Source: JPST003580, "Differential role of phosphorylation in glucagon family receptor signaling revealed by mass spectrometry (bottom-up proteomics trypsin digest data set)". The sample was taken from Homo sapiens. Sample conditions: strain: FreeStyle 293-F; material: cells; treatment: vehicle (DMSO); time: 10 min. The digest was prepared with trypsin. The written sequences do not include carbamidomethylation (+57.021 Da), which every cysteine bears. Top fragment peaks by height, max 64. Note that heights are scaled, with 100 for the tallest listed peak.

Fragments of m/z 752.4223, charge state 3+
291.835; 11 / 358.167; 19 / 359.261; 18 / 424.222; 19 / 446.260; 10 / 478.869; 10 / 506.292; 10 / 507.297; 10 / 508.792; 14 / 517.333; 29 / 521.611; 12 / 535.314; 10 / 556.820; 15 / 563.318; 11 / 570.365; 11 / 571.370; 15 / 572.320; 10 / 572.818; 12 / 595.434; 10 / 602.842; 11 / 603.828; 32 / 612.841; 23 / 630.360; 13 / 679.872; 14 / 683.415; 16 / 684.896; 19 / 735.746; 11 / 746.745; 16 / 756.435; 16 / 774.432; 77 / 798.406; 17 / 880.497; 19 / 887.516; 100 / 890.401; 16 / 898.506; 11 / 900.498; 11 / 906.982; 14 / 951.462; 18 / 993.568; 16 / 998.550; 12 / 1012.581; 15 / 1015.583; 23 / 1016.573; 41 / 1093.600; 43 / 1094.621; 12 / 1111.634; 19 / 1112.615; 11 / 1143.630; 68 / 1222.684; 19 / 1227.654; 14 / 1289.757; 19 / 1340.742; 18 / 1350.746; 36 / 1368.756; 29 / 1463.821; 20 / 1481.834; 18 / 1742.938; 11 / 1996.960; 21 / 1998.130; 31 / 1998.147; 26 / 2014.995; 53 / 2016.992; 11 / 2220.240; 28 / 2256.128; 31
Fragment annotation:
y3 +IVK 359.261
y5 +AS 517.333
y7 +EQ 774.432
y8 +L 887.516
y9 +Q 1015.583
y10 +Q 1143.630
y10^2 572.320
y18 1998.147
b6 683.415
b8 +TN 898.506
b9^2 +L 506.292
b10 +T 1112.615
b10^2 556.820
b12 +QQ 1368.756
b13 +L 1481.834
y7-H2O 756.435
y9-NH3 998.550
y10-H2O^2 563.318
y11-NH3 1227.654
y12-NH3 1340.742
b4-H2O 424.222
b8-H2O 880.497
b9-H2O 993.568
b10-H2O 1094.621
b11-H2O 1222.684
b12-H2O 1350.746
b13-H2O 1463.821
prec-NH3^3 746.745
y10^2 13C 572.818
First choice: EQAIKITNLTQQLEQASIVK (confidence 0.99)
Elemental formula: C98H171N27O33
Error: -3.6 ppm
Intensity explained: 52%
Cleavages seen: 10 of 19
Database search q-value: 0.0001
From protein: Desmoplakin (DSP, P15924)
Location: 1607-1626
Species: Homo sapiens
Neutral mass: 2254.245 Da
Residues whose order the peaks leave open: E1-Q2, A3-I6, T7-N8, E14-Q15, A16-S17, I18-K20